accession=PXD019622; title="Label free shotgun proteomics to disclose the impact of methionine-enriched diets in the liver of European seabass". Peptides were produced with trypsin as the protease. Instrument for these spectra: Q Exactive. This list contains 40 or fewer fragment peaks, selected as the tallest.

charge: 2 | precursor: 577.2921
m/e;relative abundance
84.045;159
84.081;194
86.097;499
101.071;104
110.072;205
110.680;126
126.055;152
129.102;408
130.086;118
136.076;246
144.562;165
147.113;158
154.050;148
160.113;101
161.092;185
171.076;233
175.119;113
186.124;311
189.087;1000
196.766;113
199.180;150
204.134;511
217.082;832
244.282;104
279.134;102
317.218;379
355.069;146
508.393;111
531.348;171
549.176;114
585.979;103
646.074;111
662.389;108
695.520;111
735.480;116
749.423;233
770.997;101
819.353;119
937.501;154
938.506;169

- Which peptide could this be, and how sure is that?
  SETSSMTLIGK, firm, 99%

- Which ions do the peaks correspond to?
  a2	189.087
b2	217.082
y2	204.134
imm. L/I	86.097
y1-H2O	129.102
y3	317.218
y2-H2O	186.124
y7	749.423
imm. K-NH3	84.081
y5	531.348
y9 13C	938.506
imm. E-H2O	84.045
y1	147.113
y9	937.501
b8-H2O	819.353
y1-NH3	130.086
y6	662.389

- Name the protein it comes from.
  Vesicle-fusing ATPase (A0A8C4I641), residues 187 to 197 (not unique: other genes encoding it, 10).

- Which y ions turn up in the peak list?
  y1, y2, y3, y5, y6, y7 and y9.

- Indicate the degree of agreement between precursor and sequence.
  Expected m/z 577.2921; deviation 0.0 ppm.

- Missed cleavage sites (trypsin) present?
  Count: 0.